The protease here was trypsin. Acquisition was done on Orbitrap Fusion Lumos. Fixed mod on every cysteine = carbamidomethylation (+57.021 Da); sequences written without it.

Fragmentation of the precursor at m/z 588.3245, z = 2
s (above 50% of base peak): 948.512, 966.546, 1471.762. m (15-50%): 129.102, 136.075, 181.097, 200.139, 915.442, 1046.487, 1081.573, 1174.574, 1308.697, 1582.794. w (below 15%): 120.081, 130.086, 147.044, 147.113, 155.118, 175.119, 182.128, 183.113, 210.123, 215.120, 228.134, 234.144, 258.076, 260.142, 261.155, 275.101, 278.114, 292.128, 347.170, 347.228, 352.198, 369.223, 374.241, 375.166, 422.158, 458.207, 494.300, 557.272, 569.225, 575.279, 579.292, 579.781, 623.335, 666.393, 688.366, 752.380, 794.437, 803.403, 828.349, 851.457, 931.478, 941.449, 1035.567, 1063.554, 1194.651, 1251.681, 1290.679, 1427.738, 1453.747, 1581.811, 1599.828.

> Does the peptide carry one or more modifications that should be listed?
No, none.

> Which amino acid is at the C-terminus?
K, lysine.

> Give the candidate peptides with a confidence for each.
QVPGGYTVINK
How sure: 99%

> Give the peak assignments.
m/z 129.102: y(1)-H2O
m/z 130.086: y(1)-NH3
m/z 136.075: imm Y
m/z 147.113: y(1)
m/z 200.139: a(2)
m/z 210.123: b(2)-H2O
m/z 228.134: b(2)
m/z 261.155: y(2)
m/z 278.114: internal GGY
m/z 374.241: y(3)
m/z 375.166: internal PGGY
m/z 575.279: internal PGGYTV
m/z 794.437: y(7)
m/z 851.457: y(8)
m/z 931.478: y(9)-NH3
m/z 948.512: y(9)

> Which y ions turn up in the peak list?
y1, y2, y3, y7, y8 and y9.

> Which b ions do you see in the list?
b2.